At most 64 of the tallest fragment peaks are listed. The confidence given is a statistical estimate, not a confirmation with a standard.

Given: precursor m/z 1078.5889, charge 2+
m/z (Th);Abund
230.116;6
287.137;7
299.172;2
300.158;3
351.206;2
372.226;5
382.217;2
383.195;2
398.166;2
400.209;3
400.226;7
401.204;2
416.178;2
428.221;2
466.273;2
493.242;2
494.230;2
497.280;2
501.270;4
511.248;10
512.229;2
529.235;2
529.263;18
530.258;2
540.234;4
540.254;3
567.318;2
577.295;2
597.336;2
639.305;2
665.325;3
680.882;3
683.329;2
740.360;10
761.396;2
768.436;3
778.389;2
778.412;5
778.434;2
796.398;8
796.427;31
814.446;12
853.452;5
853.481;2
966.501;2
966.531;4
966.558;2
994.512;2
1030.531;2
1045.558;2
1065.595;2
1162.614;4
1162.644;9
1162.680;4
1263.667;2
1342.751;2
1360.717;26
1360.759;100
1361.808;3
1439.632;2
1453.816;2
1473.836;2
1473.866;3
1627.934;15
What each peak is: 540.234 (y(4)) | 639.305 (y(5) +V) | 740.360 (y(6) +T) | 853.452 (y(7) +I) | 966.531 (y(8) +I) | 1065.595 (y(9) +V) | 1162.644 (y(10) +P) | 1360.759 (y(12) +PT) | 680.882 (y(12)^2) | 1473.836 (y(13) +L) | 1627.934 (y(15) +PG) | 814.446 (y(15)^2) | 230.116 (b(2) +TQ) | 287.137 (b(3) +G) | 400.226 (b(4) +L) | 529.263 (b(5) +E) | 683.329 (b(7) +PG) | 796.427 (b(8) +L) | 994.512 (b(10) +PT) | 1342.751 (y(12)-18) | 383.195 (b(4)-17) | 511.248 (b(5)-18) | 512.229 (b(5)-17) | 665.325 (b(7)-18) | 778.412 (b(8)-18) | 372.226 (a(4)) | 501.270 (a(5)) | 299.172 (internal QGL) | 300.158 (internal GLE)
ID: TQGLEPGLPTPVIITVYSDR (toss-up, 50%) or TQGIEPGLPTPVIITVYSDR (toss-up, 50%)
I/L variants: identical fragment masses.

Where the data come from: Digestion protease: trypsin. What were the spectra measured on? Q Exactive HF.